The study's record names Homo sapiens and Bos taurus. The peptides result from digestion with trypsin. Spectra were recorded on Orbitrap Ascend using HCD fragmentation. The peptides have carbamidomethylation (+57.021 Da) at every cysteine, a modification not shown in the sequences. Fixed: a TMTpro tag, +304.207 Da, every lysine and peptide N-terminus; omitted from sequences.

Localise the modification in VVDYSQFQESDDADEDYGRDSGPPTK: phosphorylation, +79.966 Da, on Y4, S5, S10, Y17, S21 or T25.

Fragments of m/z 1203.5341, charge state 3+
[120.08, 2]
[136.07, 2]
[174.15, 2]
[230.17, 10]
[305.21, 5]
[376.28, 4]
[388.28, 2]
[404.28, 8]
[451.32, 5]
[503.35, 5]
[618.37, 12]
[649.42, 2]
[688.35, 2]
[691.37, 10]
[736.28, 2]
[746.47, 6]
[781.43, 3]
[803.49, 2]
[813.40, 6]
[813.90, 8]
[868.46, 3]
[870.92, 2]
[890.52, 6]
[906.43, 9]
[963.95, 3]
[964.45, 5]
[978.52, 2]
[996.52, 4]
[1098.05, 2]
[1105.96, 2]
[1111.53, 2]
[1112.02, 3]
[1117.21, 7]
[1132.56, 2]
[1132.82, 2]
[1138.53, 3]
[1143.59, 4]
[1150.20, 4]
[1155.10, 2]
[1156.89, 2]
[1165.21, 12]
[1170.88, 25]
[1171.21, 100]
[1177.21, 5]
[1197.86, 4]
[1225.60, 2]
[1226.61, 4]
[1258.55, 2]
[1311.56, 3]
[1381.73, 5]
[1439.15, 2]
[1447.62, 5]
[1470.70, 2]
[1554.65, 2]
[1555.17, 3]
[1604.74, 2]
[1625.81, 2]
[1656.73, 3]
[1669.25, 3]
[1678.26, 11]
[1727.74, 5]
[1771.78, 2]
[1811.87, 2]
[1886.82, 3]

It sits on S10: VVDYSQFQES[+79.9663]DDADEDYGRDSGPPTK. Take b5 at 868.46, b6 at 996.52 and b7 at 1143.59: this evidence fits S10 and not S5. The fragment evidence, b4 at 781.43, b6 at 996.52 and b7 at 1143.59, agrees with S10 but not with Y4. With the modification on S10 there is a fit to y10 2+ at 691.37, y12 2+ at 813.40 and y14 2+ at 906.43; with it on Y17 there is not.

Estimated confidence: 0.99
Peak assignments: 120.08 [imm F], 136.07 [imm Y], 305.21 [whole tag], 376.28 [a1], 404.28 [b1], 451.32 [y1], 503.35 [b2], 618.37 [b3], 649.42 [y3], 691.37 [y10 2+], 746.47 [y4], 781.43 [b4], 803.49 [y5], 813.40 [y12 2+], 813.90 [y12 2+ 13C], 868.46 [b5], 870.92 [y13 2+], 890.52 [y6], 906.43 [y14 2+], 963.95 [y15 2+], 964.45 [y15 2+ 13C], 978.52 [b6-H2O], 996.52 [b6], 1143.59 [b7], 1170.88 [parent-H3PO4 3+], 1171.21 [parent-H3PO4 3+ 13C], 1197.86 [parent-NH3 3+], 1381.73 [y10], 1625.81 [y12], 1811.87 [y14]